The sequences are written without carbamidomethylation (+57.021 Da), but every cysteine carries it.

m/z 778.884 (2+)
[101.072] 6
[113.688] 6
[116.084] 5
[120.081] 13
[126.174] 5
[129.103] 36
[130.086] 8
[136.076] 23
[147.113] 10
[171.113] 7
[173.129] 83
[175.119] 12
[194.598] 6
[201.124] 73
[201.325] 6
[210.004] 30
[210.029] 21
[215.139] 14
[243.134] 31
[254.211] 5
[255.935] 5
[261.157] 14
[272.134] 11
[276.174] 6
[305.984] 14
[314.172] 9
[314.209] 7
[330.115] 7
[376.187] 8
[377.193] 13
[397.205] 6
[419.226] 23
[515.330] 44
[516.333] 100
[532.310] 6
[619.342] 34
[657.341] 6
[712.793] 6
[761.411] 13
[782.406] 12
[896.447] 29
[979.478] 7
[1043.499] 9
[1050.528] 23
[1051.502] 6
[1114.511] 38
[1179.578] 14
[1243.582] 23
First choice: TVIEAM[Oxidation]NYSLSAGGK (0.99)
Elemental formula: C66H109N17O24S; Calculated mass: 1555.7552 Da; Share of listed intensity explained: 56%; Backbone bonds with an ion: 11 of 14; Source protein: Farnesyl diphosphate synthase (ispA, Q18B64); Position in protein: 31-45; Taxon: Clostridioides difficile; Observed mass: 1555.753 Da; Residues the ladder does not order: T1-V2, S11-A12
Annotated peaks: 147.11 = y1, 261.16 = y3, 419.23 = y5, 532.31 = y6, 619.34 = y7, 782.41 = y8, 896.45 = y9, 1043.50 = y10, 1114.51 = y11, 1243.58 = y12, 201.12 = b2, 314.21 = b3, 129.10 = y1-H2O, 130.09 = y1-NH3, 1050.53 = y11-CH4SO, 173.13 = a2, 215.14 = int IE-CO, 243.13 = int IE, 314.17 = int IEA, 136.08 = Imm-Y

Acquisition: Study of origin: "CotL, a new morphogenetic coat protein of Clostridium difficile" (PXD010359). The sample was obtained from Clostridioides difficile 630. Experimental condition: strain: 630; material: spores; extract: total spore proteins, urea 8 M. The proteins were cleaved with trypsin. Tandem mass spectra were obtained on Q Exactive HF by means of HCD fragmentation.